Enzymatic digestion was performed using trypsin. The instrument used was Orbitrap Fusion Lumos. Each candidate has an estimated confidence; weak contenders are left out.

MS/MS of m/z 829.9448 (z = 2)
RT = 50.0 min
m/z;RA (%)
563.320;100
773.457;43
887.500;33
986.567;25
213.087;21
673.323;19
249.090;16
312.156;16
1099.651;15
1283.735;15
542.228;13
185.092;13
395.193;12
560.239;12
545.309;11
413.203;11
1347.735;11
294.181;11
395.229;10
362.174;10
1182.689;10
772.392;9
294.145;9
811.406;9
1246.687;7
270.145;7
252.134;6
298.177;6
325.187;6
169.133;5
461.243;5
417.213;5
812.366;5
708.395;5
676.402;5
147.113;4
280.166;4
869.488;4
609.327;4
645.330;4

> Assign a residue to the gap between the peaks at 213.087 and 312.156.
Observed difference: 99.069. Matching residue: valine (V). Residue mass: 99.068.

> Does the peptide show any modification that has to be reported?
Yes, specifically oxidation on M5.

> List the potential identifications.
DPVTM(ox)LVNPLPATFK, 99%

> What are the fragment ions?
147.113 y1
294.181 y2
395.229 y3
563.320 y5
676.402 y6
773.457 y7
887.500 y8
986.567 y9
1099.651 y10
1246.687 y11
1347.735 y12
213.087 b2
312.156 b3
413.203 b4
560.239 b5
673.323 b6
772.392 b7
545.309 y5-H2O
869.488 y8-H2O
1182.689 y11-CH4SO
1283.735 y12-CH4SO
294.145 b3-H2O
395.193 b4-H2O
542.228 b5-H2O
609.327 b6-CH4SO
708.395 b7-CH4SO
185.092 a2
645.330 a6
249.090 internal TM(ox)
252.134 internal PAT-H2O
270.145 internal PAT
280.166 internal PVT-H2O
298.177 internal PVT
325.187 internal NPL
362.174 internal TM(ox)L
417.213 internal PATF
461.243 internal VTM(ox)L

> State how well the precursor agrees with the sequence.
Theoretical m/z 829.9447; mass error +0.1 ppm.

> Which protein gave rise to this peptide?
DUF4840 domain-containing protein (CLI71_02015, A0A2A6EIA7), residues 123 to 137 (not unique: other genes encoding it, 10).

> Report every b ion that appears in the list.
b2, b3, b4, b5, b6 and b7.